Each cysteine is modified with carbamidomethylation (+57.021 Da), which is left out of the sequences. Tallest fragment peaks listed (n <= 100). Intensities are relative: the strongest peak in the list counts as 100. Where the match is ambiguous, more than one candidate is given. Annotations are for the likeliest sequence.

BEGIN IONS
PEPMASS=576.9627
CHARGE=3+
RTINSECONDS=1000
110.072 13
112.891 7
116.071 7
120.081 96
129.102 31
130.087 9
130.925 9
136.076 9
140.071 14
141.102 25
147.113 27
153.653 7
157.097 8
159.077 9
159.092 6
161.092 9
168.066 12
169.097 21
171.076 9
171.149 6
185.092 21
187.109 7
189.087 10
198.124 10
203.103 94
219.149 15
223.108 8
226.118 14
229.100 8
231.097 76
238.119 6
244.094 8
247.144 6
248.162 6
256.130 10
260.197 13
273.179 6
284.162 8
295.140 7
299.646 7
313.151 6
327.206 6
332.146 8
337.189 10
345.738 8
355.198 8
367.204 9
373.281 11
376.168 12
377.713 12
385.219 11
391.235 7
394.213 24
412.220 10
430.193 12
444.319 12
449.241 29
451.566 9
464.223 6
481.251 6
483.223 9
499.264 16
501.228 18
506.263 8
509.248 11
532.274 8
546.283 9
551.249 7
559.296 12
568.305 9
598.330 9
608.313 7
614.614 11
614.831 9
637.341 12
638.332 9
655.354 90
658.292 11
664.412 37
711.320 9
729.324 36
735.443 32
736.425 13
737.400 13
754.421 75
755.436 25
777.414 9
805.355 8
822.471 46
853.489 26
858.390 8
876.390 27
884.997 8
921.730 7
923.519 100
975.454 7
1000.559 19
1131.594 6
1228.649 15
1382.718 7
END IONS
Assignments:
* 147.113 = y1
* 248.162 = y2
* 385.219 = y3
* 499.264 = y4
* 598.330 = y5
* 655.354 = y6
* 754.421 = y7
* 377.713 = y7++
* 853.489 = y8
* 1000.559 = y9
* 1131.594 = y10
* 1228.649 = y11
* 614.831 = y11++
* 169.097 = b2
* 256.130 = b3
* 430.193 = b5
* 501.228 = b6
* 729.324 = b8
* 876.390 = b9
* 975.454 = b10
* 129.102 = y1-H2O
* 130.087 = y1-NH3
* 116.071 = y2-NH3++
* 367.204 = y3-H2O
* 481.251 = y4-H2O
* 637.341 = y6-H2O
* 638.332 = y6-NH3
* 737.400 = y7-NH3
* 238.119 = b3-H2O
* 483.223 = b6-H2O
* 711.320 = b8-H2O
* 858.390 = b9-H2O
* 141.102 = a2
* 157.097 = internal VG
* 159.077 = internal SA
* 185.092 = internal PS
* 219.149 = internal FV-CO
* 229.100 = internal PM
* 247.144 = internal FV
* 376.168 = internal PMF
* 110.072 = H immonium
* 120.081 = F immonium
Peptide matches: {"APSSSAPMFVVGVNHTK": 0.98}
Precursor error: -0.1 ppm | Explained intensity: 47% | Cleavages seen: 14 of 16 | Protein match: Glyceraldehyde-3-phosphate dehydrogenase 1 (TDH1, P00360) | Precursor neutral mass: 1727.866 Da

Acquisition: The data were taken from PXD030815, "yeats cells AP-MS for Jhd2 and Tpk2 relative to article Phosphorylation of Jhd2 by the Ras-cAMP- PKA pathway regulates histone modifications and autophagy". The sample comes from Saccharomyces cerevisiae. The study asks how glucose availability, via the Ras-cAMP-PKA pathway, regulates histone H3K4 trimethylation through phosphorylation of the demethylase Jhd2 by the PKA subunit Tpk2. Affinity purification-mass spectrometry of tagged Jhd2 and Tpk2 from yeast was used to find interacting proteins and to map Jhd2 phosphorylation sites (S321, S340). Protein digestion was performed with trypsin. Acquisition: HCD on Q Exactive HF.